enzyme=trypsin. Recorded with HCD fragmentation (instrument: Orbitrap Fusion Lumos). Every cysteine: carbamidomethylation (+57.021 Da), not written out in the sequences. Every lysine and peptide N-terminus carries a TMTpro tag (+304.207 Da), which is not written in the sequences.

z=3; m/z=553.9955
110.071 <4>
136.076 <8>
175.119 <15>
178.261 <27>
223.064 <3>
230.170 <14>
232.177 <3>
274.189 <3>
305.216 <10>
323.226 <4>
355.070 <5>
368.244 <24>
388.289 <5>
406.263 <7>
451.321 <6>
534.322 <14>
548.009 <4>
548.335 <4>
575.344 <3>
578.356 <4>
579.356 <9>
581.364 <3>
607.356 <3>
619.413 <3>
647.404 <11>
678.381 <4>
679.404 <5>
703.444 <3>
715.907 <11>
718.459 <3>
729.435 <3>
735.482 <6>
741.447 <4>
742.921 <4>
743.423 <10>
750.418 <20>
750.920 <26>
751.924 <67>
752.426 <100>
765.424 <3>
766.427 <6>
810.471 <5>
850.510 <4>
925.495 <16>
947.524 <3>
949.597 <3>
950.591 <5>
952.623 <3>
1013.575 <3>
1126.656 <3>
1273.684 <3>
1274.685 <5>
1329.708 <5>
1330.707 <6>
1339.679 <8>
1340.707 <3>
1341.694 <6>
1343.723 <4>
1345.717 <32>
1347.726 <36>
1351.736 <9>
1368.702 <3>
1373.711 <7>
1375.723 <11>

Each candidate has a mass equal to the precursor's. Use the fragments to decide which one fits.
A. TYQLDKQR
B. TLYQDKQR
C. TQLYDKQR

Best fit: C
Totals of matched b and y ions: 9 for A, 9 for B and 12 for C.

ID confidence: 0.99
Identified fragments:
  175.119 y1
  735.482 y3
  368.244 y3²⁺
  850.510 y4
  1013.575 y5
  1126.656 y6
  406.263 b1
  534.322 b2
  647.404 b3
  810.471 b4
  925.495 b5
  679.404 b6²⁺
  718.459 y3-NH3
  619.413 a3
  136.076 Imm-Y
  305.216 tag ion